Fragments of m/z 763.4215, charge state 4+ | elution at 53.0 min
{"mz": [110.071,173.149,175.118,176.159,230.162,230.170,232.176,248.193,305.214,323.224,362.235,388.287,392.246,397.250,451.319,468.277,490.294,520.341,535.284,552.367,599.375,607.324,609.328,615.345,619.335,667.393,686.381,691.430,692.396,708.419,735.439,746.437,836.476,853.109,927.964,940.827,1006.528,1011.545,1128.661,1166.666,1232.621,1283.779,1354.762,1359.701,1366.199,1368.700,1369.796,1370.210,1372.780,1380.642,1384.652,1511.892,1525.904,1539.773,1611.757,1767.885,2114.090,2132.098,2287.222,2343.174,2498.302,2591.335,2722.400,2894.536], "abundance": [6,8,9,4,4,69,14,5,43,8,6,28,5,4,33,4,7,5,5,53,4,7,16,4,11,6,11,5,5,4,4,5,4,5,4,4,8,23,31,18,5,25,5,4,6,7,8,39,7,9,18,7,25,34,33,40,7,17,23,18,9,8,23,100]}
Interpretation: (+304.21)-GQEK(+304.21)DEEDLDSK(+304.21)PDTK(+304.21)
Match probability: 99%
Mods: a TMTpro tag on the N-terminus, a TMTpro tag on K4, a TMTpro tag on K12 and a TMTpro tag on K16
Chemical formula: C106[13C]28H220N24[15N]8O46
Calculated mass: 3049.6562 Da
Error: +0.2 ppm
Matched intensity: 32%
Bonds covered: 11 of 15
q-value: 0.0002
From protein: Midasin (Mdn1, A2ANY6)
Position in protein: 4702-4717
Protein's organism: Mus musculus
Order not fixed by the main ion series: K4-D5, E6-D8, L9-D10
Fragment matches:
intact tag 305.214
b1 362.235
y1 451.319
b2 490.294
y2 552.367
b3 619.335
y3 667.393
y4-H2O 746.437
b11++ 927.964
b5 1166.666
y6 1283.779
y8 1511.892
b8 1539.773
b10 1767.885
b12 2287.222

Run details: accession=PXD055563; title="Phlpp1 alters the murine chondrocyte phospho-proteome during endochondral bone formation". The sample material stems from Mus musculus. Sample conditions: material: chondrocytes; extract: total protein (unenriched); fraction: 07. Proteolytic enzyme: trypsin. Acquired on Orbitrap Fusion Lumos.